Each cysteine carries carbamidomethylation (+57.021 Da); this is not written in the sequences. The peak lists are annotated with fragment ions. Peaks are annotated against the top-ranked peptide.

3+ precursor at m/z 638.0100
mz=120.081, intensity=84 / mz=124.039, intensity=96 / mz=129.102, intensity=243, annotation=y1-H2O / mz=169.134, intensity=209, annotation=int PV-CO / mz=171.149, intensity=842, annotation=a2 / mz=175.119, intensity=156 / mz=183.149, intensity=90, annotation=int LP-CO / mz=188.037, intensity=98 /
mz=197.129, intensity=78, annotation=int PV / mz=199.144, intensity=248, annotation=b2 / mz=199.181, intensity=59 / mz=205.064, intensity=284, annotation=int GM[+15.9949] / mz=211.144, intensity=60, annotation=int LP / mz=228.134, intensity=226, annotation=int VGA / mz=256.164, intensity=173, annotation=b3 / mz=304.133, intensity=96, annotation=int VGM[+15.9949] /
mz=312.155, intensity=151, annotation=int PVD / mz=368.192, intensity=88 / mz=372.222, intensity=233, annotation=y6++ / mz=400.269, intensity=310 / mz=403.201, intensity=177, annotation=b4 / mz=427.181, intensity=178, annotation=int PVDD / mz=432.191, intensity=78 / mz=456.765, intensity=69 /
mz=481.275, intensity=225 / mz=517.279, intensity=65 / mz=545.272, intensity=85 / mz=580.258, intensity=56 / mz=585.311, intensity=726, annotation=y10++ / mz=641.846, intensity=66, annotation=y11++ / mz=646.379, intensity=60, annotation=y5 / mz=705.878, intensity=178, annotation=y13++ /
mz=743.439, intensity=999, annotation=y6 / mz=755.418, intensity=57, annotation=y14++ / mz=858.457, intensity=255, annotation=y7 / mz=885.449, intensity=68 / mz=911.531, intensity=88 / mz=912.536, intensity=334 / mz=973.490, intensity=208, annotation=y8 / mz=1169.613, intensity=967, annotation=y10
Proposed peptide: VVGM[+15.9949]VGALPVDDPTLREK, 0.99
Modified residues: oxidation on M4
Theoretical neutral mass: 1911.0135 Da
Matched intensity: 78%
Bond coverage: 10 of 17
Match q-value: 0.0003
Protein: N-acetyltransferase 8 (NAT8, Q9UHE5)
Position in protein: 118-135
Species: Homo sapiens
Order not fixed by the main ion series: G6-A7, P9-V10, T14-K18

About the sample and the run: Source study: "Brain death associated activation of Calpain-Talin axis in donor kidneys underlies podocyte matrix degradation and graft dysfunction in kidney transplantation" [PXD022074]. The analysed material came from Homo sapiens. Recorded for this sample: run type: fraction series; material: kidney cortex biopsy, pooled; fraction: gel slice 20. Digestion: trypsin. Mass spectrometer used: Q Exactive HF.